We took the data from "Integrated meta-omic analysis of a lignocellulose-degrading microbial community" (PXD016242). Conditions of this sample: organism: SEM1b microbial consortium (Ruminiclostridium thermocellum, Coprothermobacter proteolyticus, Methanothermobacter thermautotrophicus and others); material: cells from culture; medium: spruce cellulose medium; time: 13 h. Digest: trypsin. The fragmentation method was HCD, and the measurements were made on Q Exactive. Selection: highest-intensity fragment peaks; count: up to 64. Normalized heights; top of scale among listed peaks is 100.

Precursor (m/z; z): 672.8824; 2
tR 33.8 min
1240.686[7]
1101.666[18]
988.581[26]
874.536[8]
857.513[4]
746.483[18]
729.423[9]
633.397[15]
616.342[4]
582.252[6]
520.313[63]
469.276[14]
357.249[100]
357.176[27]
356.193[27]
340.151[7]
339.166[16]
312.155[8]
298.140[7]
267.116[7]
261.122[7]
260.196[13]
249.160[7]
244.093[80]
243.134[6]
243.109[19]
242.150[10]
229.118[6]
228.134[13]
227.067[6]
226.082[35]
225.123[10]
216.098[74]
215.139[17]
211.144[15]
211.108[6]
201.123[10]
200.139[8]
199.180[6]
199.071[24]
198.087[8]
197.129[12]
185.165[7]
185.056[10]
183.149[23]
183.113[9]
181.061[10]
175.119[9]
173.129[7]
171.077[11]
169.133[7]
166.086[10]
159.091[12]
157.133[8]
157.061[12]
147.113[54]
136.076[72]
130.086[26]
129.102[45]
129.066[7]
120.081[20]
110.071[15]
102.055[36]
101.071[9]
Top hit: NELNQLIYPIK (high, 99%)
Modifications: none
Calculated mass: 1343.7449 Da
Mass error: +4.0 ppm
Intensity explained: 77%
Measured neutral mass: 1343.750 Da
Peak assignments:
y1: 147.113
y2: 260.196
y3: 357.249
y4: 520.313
y5: 633.397
y6: 746.483
y7: 874.536
y8: 988.581
y9: 1101.666
b2: 244.093
b3: 357.176
y1-H2O: 129.102
y1-NH3: 130.086
y7-NH3: 857.513
b2-H2O: 226.082
b2-NH3: 227.067
b3-H2O: 339.166
b3-NH3: 340.151
b5-NH3: 582.252
a2: 216.098
int. PI-CO: 183.149
int. LN-CO: 200.139
int. PI: 211.144
int. EL-CO: 215.139
int. EL-H2O: 225.123
int. LN: 228.134
int. QL: 242.150
int. NQ: 243.109
int. EL: 243.134
int. YP: 261.122
int. LNQ: 356.193
int. LNQL: 469.276
immonium Q: 101.071
immonium E: 102.055
immonium Y: 136.076